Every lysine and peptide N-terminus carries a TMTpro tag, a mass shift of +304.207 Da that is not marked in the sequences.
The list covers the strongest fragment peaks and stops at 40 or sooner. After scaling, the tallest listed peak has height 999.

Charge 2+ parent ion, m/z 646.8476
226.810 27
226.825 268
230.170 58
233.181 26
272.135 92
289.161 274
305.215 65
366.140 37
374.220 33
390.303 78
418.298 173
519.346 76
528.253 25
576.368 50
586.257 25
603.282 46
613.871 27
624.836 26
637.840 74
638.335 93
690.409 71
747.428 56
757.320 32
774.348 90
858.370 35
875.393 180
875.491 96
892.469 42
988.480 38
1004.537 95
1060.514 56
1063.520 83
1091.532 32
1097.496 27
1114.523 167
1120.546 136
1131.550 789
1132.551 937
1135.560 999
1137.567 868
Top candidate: LTGNGQENR [0.99]
Modified residues: only the fixed ones | Formula: C46[13C]7H90N16[15N]2O19 | Calculated monoisotopic mass: 1291.6805 Da | Precursor mass error: +0.1 ppm | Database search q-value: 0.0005 | Protein's organism: Bdellovibrio bacteriovorus | Observed mass: 1291.681 Da | Order taken from the database: N8-R9
Matched peaks:
226.810 27 none
226.825 268 none
230.170 58 none
233.181 26 none
272.135 92 y2-NH3
289.161 274 y2
305.215 65 tag ion
366.140 37 none
374.220 33 none
390.303 78 a1
418.298 173 b1
519.346 76 b2
528.253 25 y4-H2O
576.368 50 b3
586.257 25 y5-NH3
603.282 46 y5
613.871 27 none
624.836 26 none
637.840 74 prec-H2O²⁺
638.335 93 prec-NH3²⁺
690.409 71 b4
747.428 56 b5
757.320 32 y7-NH3
774.348 90 y7
858.370 35 y8-NH3
875.393 180 y8
875.491 96 b6
892.469 42 none
988.480 38 none
1004.537 95 b7
1060.514 56 none
1063.520 83 none
1091.532 32 none
1097.496 27 none
1114.523 167 none
1120.546 136 none
1131.550 789 none
1132.551 937 none
1135.560 999 none
1137.567 868 none

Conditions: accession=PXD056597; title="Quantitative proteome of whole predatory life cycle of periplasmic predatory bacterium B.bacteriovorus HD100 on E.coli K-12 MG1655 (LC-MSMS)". The sample was prepared from Bdellovibrio bacteriovorus HD100. The sample: strain: HD100 and K-12 MG1655; material: cell pellet; genotype: wild type; medium: Ca/HEPES buffer. The digestion used trypsin. Instrument for these spectra: Orbitrap Fusion Lumos.